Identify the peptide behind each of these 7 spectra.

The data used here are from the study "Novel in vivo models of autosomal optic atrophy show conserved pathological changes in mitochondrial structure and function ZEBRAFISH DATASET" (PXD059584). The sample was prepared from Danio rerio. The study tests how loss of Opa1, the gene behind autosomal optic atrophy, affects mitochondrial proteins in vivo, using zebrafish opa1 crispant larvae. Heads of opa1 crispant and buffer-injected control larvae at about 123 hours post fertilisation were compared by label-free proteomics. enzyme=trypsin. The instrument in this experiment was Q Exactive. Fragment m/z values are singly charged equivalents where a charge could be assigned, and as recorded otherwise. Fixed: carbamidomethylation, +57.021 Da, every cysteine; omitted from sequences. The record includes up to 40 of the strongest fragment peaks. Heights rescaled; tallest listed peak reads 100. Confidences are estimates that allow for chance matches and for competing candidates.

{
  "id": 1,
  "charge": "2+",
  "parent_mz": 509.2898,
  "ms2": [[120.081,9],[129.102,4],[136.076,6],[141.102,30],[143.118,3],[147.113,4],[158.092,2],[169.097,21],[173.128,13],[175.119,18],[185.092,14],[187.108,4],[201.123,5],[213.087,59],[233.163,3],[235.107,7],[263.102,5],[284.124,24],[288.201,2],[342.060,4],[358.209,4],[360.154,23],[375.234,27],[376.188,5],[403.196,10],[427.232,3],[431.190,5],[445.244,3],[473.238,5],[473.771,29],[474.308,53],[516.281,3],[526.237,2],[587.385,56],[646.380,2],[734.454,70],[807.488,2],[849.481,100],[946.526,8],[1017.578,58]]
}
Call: APDFLVSLR
Assignment confidence: confident, 99%
Runners-up: none in contention
Formula: C47H76N12O13 | Backbone bonds with an ion: 7 of 8 | From protein: Myomesin 2a (myom2a, E7EYE1)
Interpreted peaks: imm F = 120.081; a2 = 141.102; y1-NH3 = 158.092; b2 = 169.097; int. SL-CO = 173.128; y1 = 175.119; int. PD-CO = 185.092; int. VS = 187.108; int. SL = 201.123; int. PD = 213.087; int. DF-CO = 235.107; int. DF = 263.102; b3 = 284.124; y2 = 288.201; y3-NH3 = 358.209; int. PDF = 360.154; y3 = 375.234; int. DFL = 376.188; a4 = 403.196; b4 = 431.190; int. PDFL = 473.238; y8 2+ = 473.771; y5 = 587.385; y6 = 734.454; y7 = 849.481; y8 = 946.526; precursor = 1017.578

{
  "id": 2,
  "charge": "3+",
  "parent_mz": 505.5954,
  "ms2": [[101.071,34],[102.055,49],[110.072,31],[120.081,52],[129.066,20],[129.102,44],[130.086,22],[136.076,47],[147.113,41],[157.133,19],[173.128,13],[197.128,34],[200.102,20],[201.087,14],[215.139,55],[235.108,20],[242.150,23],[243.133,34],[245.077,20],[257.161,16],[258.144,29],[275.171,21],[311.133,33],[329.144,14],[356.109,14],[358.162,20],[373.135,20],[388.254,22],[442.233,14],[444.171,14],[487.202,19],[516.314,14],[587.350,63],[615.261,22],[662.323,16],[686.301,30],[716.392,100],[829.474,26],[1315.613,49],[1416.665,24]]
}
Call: IEDEQALEAQLQK
Assignment confidence: confident, 99%
Runners-up: none in contention
Formula: C64H107N17O25 | Backbone bonds with an ion: 11 of 12 | From protein: Slow myosin heavy chain 2 (smyhc2, B6IDE1)
Interpreted peaks: imm Q = 101.071; imm E = 102.055; y1-H2O = 129.102; y1-NH3 = 130.086; y1 = 147.113; int. QA = 200.102; int. EA = 201.087; a2 = 215.139; int. QL = 242.150; b2 = 243.133; int. ED = 245.077; y2-H2O = 257.161; y2-NH3 = 258.144; y2 = 275.171; int. EQA-H2O = 311.133; int. EQA = 329.144; b3 = 358.162; int. DEQ = 373.135; y3 = 388.254; int. DEQA = 444.171; b4 = 487.202; y4 = 516.314; y5 = 587.350; b5 = 615.261; b6 = 686.301; y6 = 716.392; y7 = 829.474

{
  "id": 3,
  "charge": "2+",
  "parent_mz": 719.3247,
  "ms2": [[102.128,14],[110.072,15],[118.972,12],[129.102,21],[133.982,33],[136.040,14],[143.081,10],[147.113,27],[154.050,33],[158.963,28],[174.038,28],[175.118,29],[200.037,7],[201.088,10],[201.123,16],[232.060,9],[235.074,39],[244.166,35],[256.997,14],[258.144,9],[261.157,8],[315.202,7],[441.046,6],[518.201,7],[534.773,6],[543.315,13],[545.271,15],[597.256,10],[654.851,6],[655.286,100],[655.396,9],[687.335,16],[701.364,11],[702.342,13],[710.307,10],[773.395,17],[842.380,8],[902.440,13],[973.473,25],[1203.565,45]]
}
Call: SM(ox)TEAETEIDAPK
Assignment confidence: confident, 99%
Runners-up: none in contention
Formula: C58H96N14O26S | Backbone bonds with an ion: 8 of 12 | From protein: Tenascin N (tnn, B0S6K6)
Interpreted peaks: y1-H2O = 129.102; y1 = 147.113; b2 = 235.074; y2 = 244.166; y3 = 315.202; b5-H2O = 518.201; y5 = 543.315; precursor-H2O 2+ = 710.307; y7 = 773.395; y8 = 902.440; y9 = 973.473; y11 = 1203.565

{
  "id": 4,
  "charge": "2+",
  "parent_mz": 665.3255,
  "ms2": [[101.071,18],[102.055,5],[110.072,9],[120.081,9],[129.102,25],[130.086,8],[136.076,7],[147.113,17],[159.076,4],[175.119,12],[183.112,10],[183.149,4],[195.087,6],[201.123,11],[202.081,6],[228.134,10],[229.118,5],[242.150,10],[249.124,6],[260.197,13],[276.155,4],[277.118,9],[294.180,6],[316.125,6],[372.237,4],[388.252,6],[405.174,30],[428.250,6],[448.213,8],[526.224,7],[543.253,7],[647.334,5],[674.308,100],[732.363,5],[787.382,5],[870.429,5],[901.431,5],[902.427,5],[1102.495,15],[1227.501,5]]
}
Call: INSNNIPEGSER
Assignment confidence: confident, 99%
Runners-up: none in contention
Formula: C53H88N18O22 | Backbone bonds with an ion: 6 of 11 | From protein: Sodium/potassium-transporting ATPase subunit beta (atp1b2b, Q90Z34)
Interpreted peaks: imm E = 102.055; y1 = 175.119; b2 = 228.134; int. NSN = 316.125; y4 = 448.213; b5-NH3 = 526.224; b5 = 543.253; y6 = 674.308; y7 = 787.382; y8 = 901.431; y8 isotope = 902.427; y10 = 1102.495

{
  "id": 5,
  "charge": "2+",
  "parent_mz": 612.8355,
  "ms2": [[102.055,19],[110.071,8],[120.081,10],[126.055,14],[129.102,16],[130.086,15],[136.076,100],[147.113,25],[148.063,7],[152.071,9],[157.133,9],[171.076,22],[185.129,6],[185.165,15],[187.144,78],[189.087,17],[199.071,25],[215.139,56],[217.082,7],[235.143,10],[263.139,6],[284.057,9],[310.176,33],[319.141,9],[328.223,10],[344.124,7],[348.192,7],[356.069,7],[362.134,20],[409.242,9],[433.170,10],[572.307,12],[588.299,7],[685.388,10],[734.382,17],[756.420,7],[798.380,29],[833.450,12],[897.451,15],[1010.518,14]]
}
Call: TLLVYNM(ox)NLK
Assignment confidence: fairly confident, 90%
Runners-up: none in contention
Formula: C55H93N13O16S | Backbone bonds with an ion: 4 of 9 | From protein: THO complex subunit 7 homolog (thoc7, Q6DGZ3)
Interpreted peaks: y1-H2O = 129.102; y1-NH3 = 130.086; imm Y = 136.076; y1 = 147.113; a2 = 187.144; b2 = 215.139; int. VY-CO = 235.143; int. VY = 263.139; b3 = 328.223; y6-CH4SO = 734.382; y6 = 798.380; y7-CH4SO = 833.450; y7 = 897.451

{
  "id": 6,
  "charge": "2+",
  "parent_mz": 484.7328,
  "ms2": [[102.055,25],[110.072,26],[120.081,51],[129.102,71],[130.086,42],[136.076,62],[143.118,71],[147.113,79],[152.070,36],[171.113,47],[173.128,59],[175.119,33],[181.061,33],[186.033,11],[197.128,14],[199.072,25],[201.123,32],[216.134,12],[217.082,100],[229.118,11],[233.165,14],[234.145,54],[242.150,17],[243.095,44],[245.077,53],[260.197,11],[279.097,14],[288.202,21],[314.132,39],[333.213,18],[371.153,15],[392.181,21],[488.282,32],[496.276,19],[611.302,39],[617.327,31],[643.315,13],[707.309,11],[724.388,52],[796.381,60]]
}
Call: DELDYVSK
Assignment confidence: confident, 99%
Runners-up: none in contention
Formula: C42H65N9O17 | Backbone bonds with an ion: 6 of 7
Interpreted peaks: imm E = 102.055; y1-H2O = 129.102; y1-NH3 = 130.086; imm Y = 136.076; y1 = 147.113; y2-H2O = 216.134; a2 = 217.082; y2 = 234.145; b2 = 245.077; y3 = 333.213; int. LDY = 392.181; y4 = 496.276; y5 = 611.302; y6 = 724.388

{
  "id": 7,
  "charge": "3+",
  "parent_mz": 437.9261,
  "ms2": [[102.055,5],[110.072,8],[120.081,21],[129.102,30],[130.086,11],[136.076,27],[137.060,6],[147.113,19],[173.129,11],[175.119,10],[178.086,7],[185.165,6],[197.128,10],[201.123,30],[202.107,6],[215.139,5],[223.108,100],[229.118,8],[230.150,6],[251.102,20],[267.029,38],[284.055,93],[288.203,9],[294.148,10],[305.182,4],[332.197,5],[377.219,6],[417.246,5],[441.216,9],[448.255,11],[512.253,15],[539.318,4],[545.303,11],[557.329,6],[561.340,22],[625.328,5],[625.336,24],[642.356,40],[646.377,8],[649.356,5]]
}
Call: KLVESLPQEIR
Assignment confidence: fairly confident, 90%
Runners-up: none in contention
Formula: C58H102N16O18 | Backbone bonds with an ion: 6 of 10 | From protein: Large ribosomal subunit protein bL12m (mrpl12, X1WHQ5)
Interpreted peaks: imm E = 102.055; y1 = 175.119; y2 = 288.203; y3 = 417.246; b5-H2O = 539.318; y4 = 545.303; b5 = 557.329; y5-NH3 = 625.328; y5 = 642.356